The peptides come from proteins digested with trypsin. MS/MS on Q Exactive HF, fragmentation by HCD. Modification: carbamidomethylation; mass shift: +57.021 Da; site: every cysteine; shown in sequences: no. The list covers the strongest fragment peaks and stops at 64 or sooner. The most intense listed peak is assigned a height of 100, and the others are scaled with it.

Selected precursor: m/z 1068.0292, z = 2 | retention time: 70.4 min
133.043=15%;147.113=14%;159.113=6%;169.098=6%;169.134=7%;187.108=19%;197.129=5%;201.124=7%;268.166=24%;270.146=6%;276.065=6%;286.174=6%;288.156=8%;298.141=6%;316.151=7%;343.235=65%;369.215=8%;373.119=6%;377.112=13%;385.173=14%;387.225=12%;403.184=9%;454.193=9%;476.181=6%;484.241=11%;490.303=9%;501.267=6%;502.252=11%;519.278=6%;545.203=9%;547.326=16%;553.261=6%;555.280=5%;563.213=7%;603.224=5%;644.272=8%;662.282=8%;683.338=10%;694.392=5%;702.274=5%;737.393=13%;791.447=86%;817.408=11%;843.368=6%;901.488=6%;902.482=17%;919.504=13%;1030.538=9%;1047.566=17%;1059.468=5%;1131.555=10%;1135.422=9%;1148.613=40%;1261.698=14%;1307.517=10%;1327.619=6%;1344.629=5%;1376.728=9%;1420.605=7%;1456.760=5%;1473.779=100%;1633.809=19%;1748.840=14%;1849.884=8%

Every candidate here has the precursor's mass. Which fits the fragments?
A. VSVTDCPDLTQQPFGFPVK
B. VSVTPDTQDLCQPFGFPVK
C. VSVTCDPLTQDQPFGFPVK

A

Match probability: 0.99
Peak assignments: {"y13+": 1473.779, "y7+": 791.447, "y3+": 343.235, "y10+": 1148.613, "b3-H2O+": 268.166, "y14+": 1633.809, "b2+": 187.108, "y8-NH3+": 902.482, "y9+": 1047.566, "y5+": 547.326, "imm C(cam)": 133.043, "y11+": 1261.698, "y15+": 1748.840, "y1+": 147.113, "int TDC": 377.112, "y8+": 919.504, "y13++": 737.393, "b4+": 387.225, "y14++": 817.408, "b5+": 502.252, "b5-H2O+": 484.241, "int PDLTQQ": 683.338, "int SVTD": 403.184, "y9-NH3+": 1030.538, "y12+": 1376.728, "y4+": 490.303, "b6+": 662.282, "int SVT": 288.156, "b6-H2O+": 644.272, "b4-H2O+": 369.215, "y16+": 1849.884, "int VT": 201.124, "int VTD": 316.151, "int PV-CO": 169.134, "a2+": 159.113, "b2-H2O+": 169.098, "int SVT-H2O": 270.146, "int VTDC": 476.181, "int DC": 276.065, "int DCP": 373.119, "b3+": 286.174, "int VTD-H2O": 298.141, "y13-NH3+": 1456.760, "y6+": 694.392, "int PDLTQ": 555.280, "int PV": 197.129}